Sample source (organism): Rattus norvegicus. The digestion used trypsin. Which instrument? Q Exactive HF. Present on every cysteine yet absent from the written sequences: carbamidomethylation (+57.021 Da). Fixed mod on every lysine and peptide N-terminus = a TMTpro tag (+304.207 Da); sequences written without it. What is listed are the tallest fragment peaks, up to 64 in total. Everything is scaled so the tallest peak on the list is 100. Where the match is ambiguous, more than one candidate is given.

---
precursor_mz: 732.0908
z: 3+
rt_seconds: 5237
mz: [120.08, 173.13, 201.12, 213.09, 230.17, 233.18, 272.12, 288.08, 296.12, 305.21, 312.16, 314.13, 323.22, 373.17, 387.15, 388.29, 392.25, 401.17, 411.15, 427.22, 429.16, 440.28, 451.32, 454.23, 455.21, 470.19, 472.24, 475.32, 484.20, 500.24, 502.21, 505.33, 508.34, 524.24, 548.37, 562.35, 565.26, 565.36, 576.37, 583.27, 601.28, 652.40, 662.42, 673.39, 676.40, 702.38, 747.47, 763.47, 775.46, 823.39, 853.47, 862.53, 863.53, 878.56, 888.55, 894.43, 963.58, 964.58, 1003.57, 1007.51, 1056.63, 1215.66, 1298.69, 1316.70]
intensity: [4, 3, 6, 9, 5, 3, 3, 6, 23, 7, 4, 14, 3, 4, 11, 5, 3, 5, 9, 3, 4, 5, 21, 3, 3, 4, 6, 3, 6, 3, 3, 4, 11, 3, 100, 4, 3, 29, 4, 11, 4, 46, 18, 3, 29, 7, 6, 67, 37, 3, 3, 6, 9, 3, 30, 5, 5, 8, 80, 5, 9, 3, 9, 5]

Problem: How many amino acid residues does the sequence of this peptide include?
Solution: The peptide has 16 residues.

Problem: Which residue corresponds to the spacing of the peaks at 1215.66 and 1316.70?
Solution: Gap: 101.04 | Match: threonine (T) | Residue mass: 101.05

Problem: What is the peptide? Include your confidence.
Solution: SLGNVIDPDTIISGGK 0.99

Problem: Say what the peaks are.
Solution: 173.13 = internal IS-CO; 201.12 = internal IS; 213.09 = internal DP; 296.12 = internal PDT-H2O; 305.21 = cleaved tag; 314.13 = internal PDT; 392.25 = b1; 427.22 = internal PDTI; 429.16 = internal DPDT; 451.32 = y1; 505.33 = b2; 508.34 = y2; 562.35 = b3; 565.36 = y3; 652.40 = y4; 676.40 = b4; 747.47 = y5-H2O; 775.46 = b5; 878.56 = y6; 888.55 = b6; 1003.57 = b7; 1215.66 = b9; 1298.69 = b10-H2O; 1316.70 = b10